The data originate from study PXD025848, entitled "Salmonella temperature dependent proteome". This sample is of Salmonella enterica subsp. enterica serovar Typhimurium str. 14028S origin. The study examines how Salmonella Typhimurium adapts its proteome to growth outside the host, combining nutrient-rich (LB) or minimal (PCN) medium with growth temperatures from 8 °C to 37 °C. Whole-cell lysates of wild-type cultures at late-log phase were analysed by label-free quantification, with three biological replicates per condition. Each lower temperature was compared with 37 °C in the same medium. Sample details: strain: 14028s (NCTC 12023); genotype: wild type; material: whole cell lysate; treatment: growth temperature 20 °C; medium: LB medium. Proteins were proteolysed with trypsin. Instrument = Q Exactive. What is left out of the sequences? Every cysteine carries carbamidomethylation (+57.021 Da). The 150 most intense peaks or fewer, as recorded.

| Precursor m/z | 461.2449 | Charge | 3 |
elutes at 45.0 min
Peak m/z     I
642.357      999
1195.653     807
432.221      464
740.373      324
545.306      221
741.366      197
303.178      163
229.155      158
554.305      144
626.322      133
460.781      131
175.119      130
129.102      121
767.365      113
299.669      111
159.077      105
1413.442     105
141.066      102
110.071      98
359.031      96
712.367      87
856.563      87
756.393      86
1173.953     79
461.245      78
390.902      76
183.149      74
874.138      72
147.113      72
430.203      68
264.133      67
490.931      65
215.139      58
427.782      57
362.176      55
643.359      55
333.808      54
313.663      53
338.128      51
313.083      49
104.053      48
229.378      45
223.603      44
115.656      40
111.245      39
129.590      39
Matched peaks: 159.077: a_2, 175.119: y_1, 264.133: b_5 2+, 303.178: y_2, 313.663: b_6 2+, 362.176: b_7-NH3 2+, 430.203: b_4, 432.221: y_3, 461.245: prec 3+, 545.306: y_4, 626.322: b_6, 642.357: y_5, 643.359: y_5 isotope, 740.373: b_7, 756.393: y_6, 1195.653: y_10
What it could be:
- GESRPVNPLEQR	99%
Calculated mass: 1380.7110 Da
Error: +1.4 ppm
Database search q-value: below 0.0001
Precursor neutral mass: 1380.713 Da